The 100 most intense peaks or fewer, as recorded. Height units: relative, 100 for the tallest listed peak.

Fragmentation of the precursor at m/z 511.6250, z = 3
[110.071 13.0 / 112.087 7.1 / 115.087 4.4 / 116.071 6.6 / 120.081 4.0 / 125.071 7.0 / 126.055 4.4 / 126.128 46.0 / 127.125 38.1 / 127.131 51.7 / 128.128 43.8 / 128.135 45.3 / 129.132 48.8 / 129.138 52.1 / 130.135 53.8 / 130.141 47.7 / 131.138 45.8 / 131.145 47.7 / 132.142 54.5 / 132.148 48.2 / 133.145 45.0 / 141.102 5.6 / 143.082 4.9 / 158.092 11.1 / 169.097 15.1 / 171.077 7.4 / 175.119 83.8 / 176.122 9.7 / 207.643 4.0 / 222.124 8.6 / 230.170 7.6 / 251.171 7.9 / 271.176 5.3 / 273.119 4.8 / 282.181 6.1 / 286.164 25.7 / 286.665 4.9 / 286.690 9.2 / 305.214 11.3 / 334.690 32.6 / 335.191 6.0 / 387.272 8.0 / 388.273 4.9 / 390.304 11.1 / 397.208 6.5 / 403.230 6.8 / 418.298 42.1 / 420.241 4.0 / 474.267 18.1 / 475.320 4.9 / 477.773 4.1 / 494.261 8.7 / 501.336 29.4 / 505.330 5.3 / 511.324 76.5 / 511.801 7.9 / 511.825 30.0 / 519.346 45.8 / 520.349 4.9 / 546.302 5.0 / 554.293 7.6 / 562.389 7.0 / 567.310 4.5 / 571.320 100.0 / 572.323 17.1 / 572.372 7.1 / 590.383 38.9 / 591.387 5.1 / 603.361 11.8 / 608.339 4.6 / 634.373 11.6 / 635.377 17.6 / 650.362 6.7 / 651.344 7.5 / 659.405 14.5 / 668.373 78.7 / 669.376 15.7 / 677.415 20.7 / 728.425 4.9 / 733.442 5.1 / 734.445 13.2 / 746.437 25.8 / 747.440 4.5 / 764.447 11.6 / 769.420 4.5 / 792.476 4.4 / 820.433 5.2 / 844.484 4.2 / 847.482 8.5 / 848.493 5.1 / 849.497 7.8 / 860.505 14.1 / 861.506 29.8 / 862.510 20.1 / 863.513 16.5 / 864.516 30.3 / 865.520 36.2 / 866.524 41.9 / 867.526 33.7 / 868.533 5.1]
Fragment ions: 175.119 y(1); 403.230 y(3); 474.267 y(4); 571.320 y(5); 286.164 y(5)(2+); 668.373 y(6); 334.690 y(6)(2+); 769.420 y(7); 418.298 b(1); 519.346 b(2); 590.383 b(3); 677.415 b(4); 764.447 b(5); 158.092 y(1)-NH3; 273.119 y(2)-NH3; 554.293 y(5)-NH3; 650.362 y(6)-H2O; 651.344 y(6)-NH3; 501.336 b(2)-H2O; 572.372 b(3)-H2O; 659.405 b(4)-H2O; 746.437 b(5)-H2O; 847.482 b(6)-H2O; 390.304 a(1); 562.389 a(3); 141.102 internal-PA-CO; 169.097 internal-PA; 282.181 internal-PAL; 397.208 internal-PALD; 494.261 internal-PPALD; 112.087 imm. R-NH3; 305.214 whole tag; 126.128 reporter ion; 127.125 reporter ion; 127.131 reporter ion; 128.128 reporter ion; 128.135 reporter ion; 129.132 reporter ion; 129.138 reporter ion; 130.135 reporter ion; 130.141 reporter ion; 131.138 reporter ion; 131.145 reporter ion; 132.142 reporter ion; 132.148 reporter ion; 133.145 reporter ion; 176.122 y(1) isotope; 286.665 y(5)(2+) isotope; 335.191 y(6)(2+) isotope; 520.349 b(2) isotope; 572.323 y(5) isotope; 591.387 b(3) isotope; 669.376 y(6) isotope; 747.440 b(5)-H2O isotope; 848.493 b(6)-H2O isotope
Possible peptides: {"(tmtpro)-LTASSTPPALDR": "very high"}
Modifications: a TMTpro tag on the N-terminus; Molecular formula: C60[13C]7H114N16[15N]2O22; Theoretical neutral mass: 1531.8531 Da; Explained intensity: 72%; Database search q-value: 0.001; Organism: Mus musculus; Observed mass: 1531.853 Da

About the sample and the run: Organism(s): Mus musculus. Conditions of this sample: material: hematopoietic progenitor cells; extract: total proteome; mixed genotypes: Csnk1a1 wild type, heterozygous floxed, haploinsufficient, E98V mutant; fraction: 28. Proteolysis was carried out with trypsin. Instrument: Orbitrap Exploris 480, HCD.